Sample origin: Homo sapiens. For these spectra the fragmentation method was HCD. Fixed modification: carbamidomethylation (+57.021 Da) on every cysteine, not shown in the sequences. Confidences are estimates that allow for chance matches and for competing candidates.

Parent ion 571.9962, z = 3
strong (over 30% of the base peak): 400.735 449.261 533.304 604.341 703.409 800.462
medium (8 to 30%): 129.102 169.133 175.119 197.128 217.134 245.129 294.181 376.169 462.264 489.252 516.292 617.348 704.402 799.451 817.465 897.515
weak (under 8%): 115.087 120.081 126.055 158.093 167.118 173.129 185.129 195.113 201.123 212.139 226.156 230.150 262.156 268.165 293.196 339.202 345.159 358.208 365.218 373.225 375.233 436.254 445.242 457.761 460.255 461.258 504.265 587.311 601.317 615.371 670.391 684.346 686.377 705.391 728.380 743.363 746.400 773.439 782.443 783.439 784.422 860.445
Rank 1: VTKPFMLPPVAASSLR 99%
Mods: none | Chemical formula: C79H132N20O20S | Share of listed intensity explained: 82% | Backbone bonds with an ion: 9 of 15 | From protein: Kit ligand (KITLG, P21583) | Protein's organism: Homo sapiens
Peak identities:
- y1 +R, 175.119
- y3 +SL, 375.233
- y4 +S, 462.264
- y5 +A, 533.304
- y6 +A, 604.341
- y7 +V, 703.409
- y8 +P, 800.462
- y8 2+, 400.735
- y9 +P, 897.515
- y9 2+, 449.261
- b2 +VT, 201.123
- b7, 817.465
- b8 2+ +P, 457.761
- y1-NH3, 158.093
- y3-NH3, 358.208
- y4-NH3, 445.242
- y6-NH3, 587.311
- y8-NH3, 783.439
- b7-H2O, 799.451
- a2, 173.129
- int PP-CO, 167.118
- int PV-CO, 169.133
- int PP, 195.113
- int PV, 197.128
- int TK-H2O, 212.139
- int PF-CO, 217.134
- int KP, 226.156
- int TK, 230.150
- int PF, 245.129
- int PVA, 268.165
- int PPV, 294.181
- int PVAA, 339.202
- int PPVA, 365.218
- int KPF, 373.225
- int PFM, 376.169
- int PPVAA, 436.254
- int PFML, 489.252
- int KPFM, 504.265
- imm F, 120.081